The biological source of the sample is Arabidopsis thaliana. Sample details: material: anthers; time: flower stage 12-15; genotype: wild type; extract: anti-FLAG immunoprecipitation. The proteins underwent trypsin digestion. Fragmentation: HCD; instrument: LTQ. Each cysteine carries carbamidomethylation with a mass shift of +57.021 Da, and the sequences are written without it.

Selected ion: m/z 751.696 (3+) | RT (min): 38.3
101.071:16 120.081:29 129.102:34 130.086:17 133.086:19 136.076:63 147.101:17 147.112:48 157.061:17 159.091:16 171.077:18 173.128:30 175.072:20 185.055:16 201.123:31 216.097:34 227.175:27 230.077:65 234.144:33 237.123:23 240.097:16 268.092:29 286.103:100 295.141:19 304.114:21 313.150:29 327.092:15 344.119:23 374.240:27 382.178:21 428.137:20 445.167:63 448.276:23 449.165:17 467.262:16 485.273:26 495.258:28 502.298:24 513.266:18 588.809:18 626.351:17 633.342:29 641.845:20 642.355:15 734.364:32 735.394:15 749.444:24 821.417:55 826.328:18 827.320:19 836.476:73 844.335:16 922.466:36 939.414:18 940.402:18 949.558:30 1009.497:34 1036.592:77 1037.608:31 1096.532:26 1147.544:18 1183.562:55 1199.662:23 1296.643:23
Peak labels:
- 147.112: y1
- 374.240: y3
- 502.298: y4
- 633.342: y5
- 821.417: y7
- 922.466: y8
- 1009.497: y9
- 1096.532: y10
- 1183.562: y11
- 1296.643: y12
- 230.077: b2
- 344.119: b3
- 445.167: b4
- 844.335: b8
- 129.102: y1-H2O
- 130.086: y1-NH3
- 485.273: y4-NH3
- 327.092: b3-NH3
- 428.137: b4-NH3
- 826.328: b8-H2O
- 827.320: b8-NH3
- 939.414: b9-H2O
- 940.402: b9-NH3
- 295.141: int. NTP-H2O
- 313.150: int. NTP
- 513.266: int. PSQSI
- 626.351: int. PSQSII
- 101.071: Q immonium
Call: DNNTPSQSIISSSTSTMQNLK [99%]
PTMs: none; Theoretical neutral mass: 2252.0591 Da; Explained intensity: 44%; Backbone bonds with an ion: 14 of 20; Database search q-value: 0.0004